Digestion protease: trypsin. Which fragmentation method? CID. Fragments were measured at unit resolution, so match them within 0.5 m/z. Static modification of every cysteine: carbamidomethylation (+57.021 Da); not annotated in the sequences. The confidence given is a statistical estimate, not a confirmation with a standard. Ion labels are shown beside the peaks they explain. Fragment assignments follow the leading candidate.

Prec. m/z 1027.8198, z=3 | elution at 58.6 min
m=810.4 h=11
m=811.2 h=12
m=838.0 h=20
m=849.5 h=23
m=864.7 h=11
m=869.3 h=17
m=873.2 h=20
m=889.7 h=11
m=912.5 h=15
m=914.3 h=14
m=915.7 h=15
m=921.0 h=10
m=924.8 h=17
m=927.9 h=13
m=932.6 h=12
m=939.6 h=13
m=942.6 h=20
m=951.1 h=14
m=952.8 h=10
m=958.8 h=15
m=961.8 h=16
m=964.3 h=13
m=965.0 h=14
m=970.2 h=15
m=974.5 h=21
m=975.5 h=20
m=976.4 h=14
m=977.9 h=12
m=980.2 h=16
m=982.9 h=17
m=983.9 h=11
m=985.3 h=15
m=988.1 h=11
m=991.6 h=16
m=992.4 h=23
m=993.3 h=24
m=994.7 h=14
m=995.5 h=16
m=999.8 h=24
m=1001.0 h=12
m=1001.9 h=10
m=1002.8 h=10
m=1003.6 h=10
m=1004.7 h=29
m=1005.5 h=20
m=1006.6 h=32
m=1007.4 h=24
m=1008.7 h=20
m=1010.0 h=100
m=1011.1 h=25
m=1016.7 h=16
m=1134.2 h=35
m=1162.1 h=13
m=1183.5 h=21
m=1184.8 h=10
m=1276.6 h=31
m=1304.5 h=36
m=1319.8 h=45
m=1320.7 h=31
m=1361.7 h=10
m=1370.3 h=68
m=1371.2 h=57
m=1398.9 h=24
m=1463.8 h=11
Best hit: unknown
Neutral mass: 3080.438 Da